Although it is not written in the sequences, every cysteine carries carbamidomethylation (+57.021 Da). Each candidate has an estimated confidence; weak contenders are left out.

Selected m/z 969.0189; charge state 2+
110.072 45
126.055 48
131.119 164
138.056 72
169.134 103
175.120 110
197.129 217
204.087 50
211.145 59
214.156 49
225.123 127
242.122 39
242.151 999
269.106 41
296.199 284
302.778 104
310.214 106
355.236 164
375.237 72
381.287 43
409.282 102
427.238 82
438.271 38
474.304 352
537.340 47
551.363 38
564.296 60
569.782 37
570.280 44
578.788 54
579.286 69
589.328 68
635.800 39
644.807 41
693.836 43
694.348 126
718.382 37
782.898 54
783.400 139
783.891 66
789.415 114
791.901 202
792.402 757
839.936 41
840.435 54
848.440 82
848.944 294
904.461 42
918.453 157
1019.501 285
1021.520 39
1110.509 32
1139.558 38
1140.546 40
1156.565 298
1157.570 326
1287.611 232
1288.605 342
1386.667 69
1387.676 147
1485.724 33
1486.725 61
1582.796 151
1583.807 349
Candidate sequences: {"IQLPVVMHTEAEDVSLR": "99%"}
Molecular formula: C84H141N23O27S | Matched intensity: 70% | Bonds covered: 14 of 16 | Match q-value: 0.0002 | Observed mass: 1936.023 Da | Order taken from the database: I1-Q2, S15-L16
Matched peaks: [(110.072, "H immonium"), (169.134, "internal PV-CO"), (175.120, "y1"), (197.129, "internal PV"), (211.145, "internal LP"), (214.156, "a2"), (225.123, "b2-NH3"), (242.151, "b2"), (269.106, "internal MH"), (296.199, "internal PVV"), (310.214, "internal LPV"), (355.236, "b3"), (375.237, "y3"), (409.282, "internal LPVV"), (427.238, "internal PVVM"), (438.271, "internal QLPV"), (474.304, "y4"), (551.363, "b5"), (564.296, "internal PVVMH"), (569.782, "y10-H2O^2"), (570.280, "y10-NH3^2"), (578.788, "y10^2"), (579.286, "y10^2 iso1"), (589.328, "y5"), (635.800, "y11-NH3^2"), (693.836, "y12^2"), (718.382, "y6"), (782.898, "y14-H2O^2"), (783.400, "y14-NH3^2"), (789.415, "y7"), (791.901, "y14^2"), (839.936, "y15-NH3^2"), (840.435, "y15-NH3^2 iso1"), (848.440, "y15^2"), (918.453, "y8"), (1019.501, "y9"), (1156.565, "y10"), (1157.570, "y10 iso1"), (1287.611, "y11"), (1288.605, "y11 iso1"), (1386.667, "y12"), (1485.724, "y13"), (1582.796, "y14")]

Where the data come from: Organisms in this study: Mus musculus and Rattus norvegicus. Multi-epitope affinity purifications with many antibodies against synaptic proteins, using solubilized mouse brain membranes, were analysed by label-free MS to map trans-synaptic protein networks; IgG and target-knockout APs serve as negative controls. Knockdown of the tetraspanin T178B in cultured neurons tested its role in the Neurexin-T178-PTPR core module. The protein sample was treated with trypsin for digestion. Fragmentation | HCD.